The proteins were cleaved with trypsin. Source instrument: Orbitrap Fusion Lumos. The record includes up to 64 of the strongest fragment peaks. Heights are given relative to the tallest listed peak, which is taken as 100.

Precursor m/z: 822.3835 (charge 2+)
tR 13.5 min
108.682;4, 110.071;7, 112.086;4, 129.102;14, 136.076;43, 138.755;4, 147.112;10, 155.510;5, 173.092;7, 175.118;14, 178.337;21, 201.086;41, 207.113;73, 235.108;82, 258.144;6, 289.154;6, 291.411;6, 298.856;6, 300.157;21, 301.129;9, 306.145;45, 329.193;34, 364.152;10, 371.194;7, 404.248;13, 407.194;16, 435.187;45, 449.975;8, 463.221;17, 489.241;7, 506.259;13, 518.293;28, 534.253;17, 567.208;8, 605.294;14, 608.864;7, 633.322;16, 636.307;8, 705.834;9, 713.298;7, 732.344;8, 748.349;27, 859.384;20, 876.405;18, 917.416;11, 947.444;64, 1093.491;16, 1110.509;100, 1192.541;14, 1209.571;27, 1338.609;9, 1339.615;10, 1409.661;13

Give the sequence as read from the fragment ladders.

The precursor m/z of 822.3835 at charge 2+ translates to a neutral mass of 1642.752 Da.

y-ion ladder, read starting at the C-terminus, from H2O plus a proton (19.018):
y1 147.112: +128.094 = K
y3 404.248: +257.136 = a gap (could be A + W, or E + K, or R + T, in either order)
y4 518.293: +114.045 = N
y5 633.322: +115.029 = D
y6 748.349: +115.027 = D
y7 876.405: +128.056 = Q
y8 947.444: +71.039 = A
y9 1110.509: +163.065 = Y
y10 1209.571: +99.062 = V
y11 1338.609: +129.038 = E
y12 1409.661: +71.052 = A
Whole peptide (MH+) minus the last y ion: 234.10 = a gap (could be A + Y, or F + S, or H + P, in either order)

b ladder from the N-terminus, baseline proton = 1.007:
b2 235.108: +234.101 = a gap (could be A + Y, or F + S, or H + P, in either order)
b3 306.145: +71.037 = A
b4 435.187: +129.042 = E
b5 534.253: +99.066 = V

So far the sequence reads {234.101}AEVYAQDDN{257.136}K, with masses in place of the unread parts.

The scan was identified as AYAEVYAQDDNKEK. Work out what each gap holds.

Gap 234.101 -> AY (234.100)
Gap 257.136 -> KE (257.138)
Peptide mass: 1642.747 Da (calculated).

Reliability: firm, 99%
Labelled peaks: 129.102 -> y1-H2O; 136.076 -> immonium Y; 147.112 -> y1; 173.092 -> int(AE-CO); 201.086 -> int(AE); 207.113 -> a2; 235.108 -> b2; 258.144 -> y2-H2O; 300.157 -> int(AEV); 306.145 -> b3; 364.152 -> int(YAE); 404.248 -> y3; 407.194 -> a4; 435.187 -> b4; 463.221 -> int(YAEV); 506.259 -> a5; 518.293 -> y4; 534.253 -> b5; 605.294 -> y10 2+; 633.322 -> y5; 748.349 -> y6; 859.384 -> y7-NH3; 876.405 -> y7; 947.444 -> y8; 1093.491 -> y9-NH3; 1110.509 -> y9; 1192.541 -> y10-NH3; 1209.571 -> y10; 1338.609 -> y11; 1339.615 -> y11 13C; 1409.661 -> y12